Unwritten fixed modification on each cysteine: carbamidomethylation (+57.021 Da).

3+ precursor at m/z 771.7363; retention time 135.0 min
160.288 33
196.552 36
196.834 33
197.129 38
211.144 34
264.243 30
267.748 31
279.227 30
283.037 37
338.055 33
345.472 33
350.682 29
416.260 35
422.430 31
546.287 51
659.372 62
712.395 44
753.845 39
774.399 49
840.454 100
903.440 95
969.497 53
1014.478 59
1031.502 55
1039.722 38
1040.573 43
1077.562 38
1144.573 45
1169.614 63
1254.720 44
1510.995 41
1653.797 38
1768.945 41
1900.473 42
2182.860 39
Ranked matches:
* IRELEAQLSELQEDLELER [99%]
Mods: none
Error: +0.5 ppm
Explained intensity: 43%
Order not fixed by the main ion series: I1-A6, L8-S9, E16-R19
Peaks accounted for:
b7	840.45
y7	903.44
b10	1169.61
y5	659.37
y8-NH3	1014.48
y8	1031.50
y4	546.29
y6	774.40
y9	1144.57
b6	712.40
b9	1040.57

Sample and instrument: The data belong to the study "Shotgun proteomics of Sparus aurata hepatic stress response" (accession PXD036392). Taxon: Sparus aurata. Conditions of this sample: material: liver; trial: overcrowding; time: 54 days. Peptides were produced with trypsin as the protease. The instrument in this experiment was Q Exactive.